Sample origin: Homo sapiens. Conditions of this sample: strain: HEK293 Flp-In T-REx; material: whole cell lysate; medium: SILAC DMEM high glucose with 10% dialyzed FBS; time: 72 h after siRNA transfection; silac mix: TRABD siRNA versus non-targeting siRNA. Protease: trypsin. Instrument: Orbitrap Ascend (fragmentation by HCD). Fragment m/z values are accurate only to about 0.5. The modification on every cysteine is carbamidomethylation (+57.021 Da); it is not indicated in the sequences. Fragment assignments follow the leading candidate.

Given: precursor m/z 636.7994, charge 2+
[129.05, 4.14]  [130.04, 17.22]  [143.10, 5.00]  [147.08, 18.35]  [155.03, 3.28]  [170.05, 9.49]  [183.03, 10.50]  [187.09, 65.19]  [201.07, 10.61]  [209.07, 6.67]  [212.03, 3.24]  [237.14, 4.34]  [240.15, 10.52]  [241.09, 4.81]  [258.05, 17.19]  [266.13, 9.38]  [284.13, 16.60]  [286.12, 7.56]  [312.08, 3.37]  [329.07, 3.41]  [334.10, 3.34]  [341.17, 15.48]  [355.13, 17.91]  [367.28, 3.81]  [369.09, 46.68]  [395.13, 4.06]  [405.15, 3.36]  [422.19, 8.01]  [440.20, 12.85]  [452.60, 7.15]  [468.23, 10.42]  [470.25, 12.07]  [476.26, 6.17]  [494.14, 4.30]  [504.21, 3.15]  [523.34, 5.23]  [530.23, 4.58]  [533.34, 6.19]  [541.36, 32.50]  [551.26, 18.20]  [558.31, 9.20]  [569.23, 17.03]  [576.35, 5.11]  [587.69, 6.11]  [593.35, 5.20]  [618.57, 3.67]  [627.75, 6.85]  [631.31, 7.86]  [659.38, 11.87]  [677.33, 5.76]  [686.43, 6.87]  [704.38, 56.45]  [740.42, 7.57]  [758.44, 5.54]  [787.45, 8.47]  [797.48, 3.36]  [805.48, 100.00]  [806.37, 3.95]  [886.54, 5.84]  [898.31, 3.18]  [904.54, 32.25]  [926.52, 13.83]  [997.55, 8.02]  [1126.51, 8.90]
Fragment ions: y1 +Q (147.08); y5 (533.34); b4 (494.14); b5 +V (593.35); b6 +F (740.42); b7 +G (797.48); b8 +E (926.52); b9 +A (997.55); b10 +E (1126.51); y1-H2O (129.05); y1-NH3 (130.04); y2-H2O (258.05); y3-H2O (329.07); b5-NH3 (576.35); a2 (237.14); precursor-H2O^2 (627.75)
Call: K(+8)QNDVFGEAEQ - strong
Formula: C47[13C]6H81N13[15N]2O21
Calculated mass: 1271.5873 Da
Precursor error: -2.4 ppm
Matched intensity: 17%
Bonds covered: 7 of 10
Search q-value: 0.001
Protein: Rab GDP dissociation inhibitor alpha (GDI1, P31150)
Order not fixed by the main ion series: K1-D4